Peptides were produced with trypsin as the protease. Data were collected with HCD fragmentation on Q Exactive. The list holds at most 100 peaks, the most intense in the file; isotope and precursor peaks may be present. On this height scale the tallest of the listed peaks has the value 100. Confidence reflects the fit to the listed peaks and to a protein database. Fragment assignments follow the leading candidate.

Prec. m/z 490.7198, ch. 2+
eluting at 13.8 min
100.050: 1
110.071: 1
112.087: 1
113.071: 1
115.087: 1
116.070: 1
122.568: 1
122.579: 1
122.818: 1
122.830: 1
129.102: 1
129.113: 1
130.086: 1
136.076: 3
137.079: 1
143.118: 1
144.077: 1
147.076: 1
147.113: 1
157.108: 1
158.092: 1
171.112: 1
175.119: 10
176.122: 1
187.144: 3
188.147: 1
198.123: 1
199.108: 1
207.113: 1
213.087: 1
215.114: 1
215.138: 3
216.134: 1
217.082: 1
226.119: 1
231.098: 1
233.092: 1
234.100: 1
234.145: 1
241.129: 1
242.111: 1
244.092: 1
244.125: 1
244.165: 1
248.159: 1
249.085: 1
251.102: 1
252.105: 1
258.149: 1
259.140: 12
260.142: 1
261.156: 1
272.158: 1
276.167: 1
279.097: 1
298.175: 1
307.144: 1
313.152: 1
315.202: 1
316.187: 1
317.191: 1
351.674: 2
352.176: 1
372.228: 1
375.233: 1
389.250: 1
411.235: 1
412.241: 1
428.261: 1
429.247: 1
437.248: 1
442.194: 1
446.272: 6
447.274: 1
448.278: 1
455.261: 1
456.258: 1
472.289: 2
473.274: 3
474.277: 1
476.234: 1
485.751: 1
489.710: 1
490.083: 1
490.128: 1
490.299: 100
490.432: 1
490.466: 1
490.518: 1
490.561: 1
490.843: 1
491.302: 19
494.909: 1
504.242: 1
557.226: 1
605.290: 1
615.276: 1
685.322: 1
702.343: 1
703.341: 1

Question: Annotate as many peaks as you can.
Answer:
147.113 y1
261.156 y2
504.242 y4
605.290 y5
702.343 y6
351.674 y6 2+
279.097 b2
129.102 y1-H2O
130.086 y1-NH3
685.322 y6-NH3
251.102 a2
136.076 imm Y
137.079 imm Y M+1
252.105 a2 M+1
352.176 y6 2+ M+1
703.341 y6 M+1

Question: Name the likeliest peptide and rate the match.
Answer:
* YDPTNENK | 0.99

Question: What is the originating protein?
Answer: Neuroendocrine convertase 1 (PCSK1, P29120, Homo sapiens), residues 200 to 207.